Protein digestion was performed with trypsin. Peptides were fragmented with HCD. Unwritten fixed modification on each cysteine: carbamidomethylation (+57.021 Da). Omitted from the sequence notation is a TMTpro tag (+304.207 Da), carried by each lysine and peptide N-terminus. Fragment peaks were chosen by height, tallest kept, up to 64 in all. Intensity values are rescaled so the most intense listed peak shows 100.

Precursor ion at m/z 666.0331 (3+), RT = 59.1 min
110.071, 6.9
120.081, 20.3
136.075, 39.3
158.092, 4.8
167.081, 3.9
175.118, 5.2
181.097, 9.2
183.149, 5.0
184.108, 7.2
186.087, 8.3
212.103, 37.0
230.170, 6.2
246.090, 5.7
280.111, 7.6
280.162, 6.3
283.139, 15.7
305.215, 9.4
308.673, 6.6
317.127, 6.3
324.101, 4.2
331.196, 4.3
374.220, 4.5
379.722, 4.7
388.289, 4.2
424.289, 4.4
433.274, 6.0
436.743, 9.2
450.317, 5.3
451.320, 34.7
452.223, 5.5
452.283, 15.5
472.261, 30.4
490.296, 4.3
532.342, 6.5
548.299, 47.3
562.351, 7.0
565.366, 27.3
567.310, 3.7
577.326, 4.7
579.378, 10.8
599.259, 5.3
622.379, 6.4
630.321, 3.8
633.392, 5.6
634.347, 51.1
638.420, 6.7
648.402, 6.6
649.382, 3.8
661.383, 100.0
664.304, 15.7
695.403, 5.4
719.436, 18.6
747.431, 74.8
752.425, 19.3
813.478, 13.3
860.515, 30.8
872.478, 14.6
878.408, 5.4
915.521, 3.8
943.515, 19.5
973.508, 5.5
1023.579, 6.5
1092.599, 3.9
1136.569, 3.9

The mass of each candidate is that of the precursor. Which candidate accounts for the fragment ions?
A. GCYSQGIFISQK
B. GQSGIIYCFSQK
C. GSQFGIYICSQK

B, GQSGIIYCFSQK. Matched fragment ions of the b and y series: 2 for A, 11 for B and 3 for C.

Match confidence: confident, 99%
Marked peaks: 747.431: b5; 634.347: b4; 136.075: imm Y; 451.320: y1; 860.515: b6; 120.081: imm F; 719.436: a5; 813.478: y4; 579.378: y2; 305.215: whole tag; 562.351: y2-NH3; 648.402: y3-H2O; 1023.579: b7; 973.508: y5; 577.326: b3; 490.296: b2; 1136.569: y6; 649.382: y3-NH3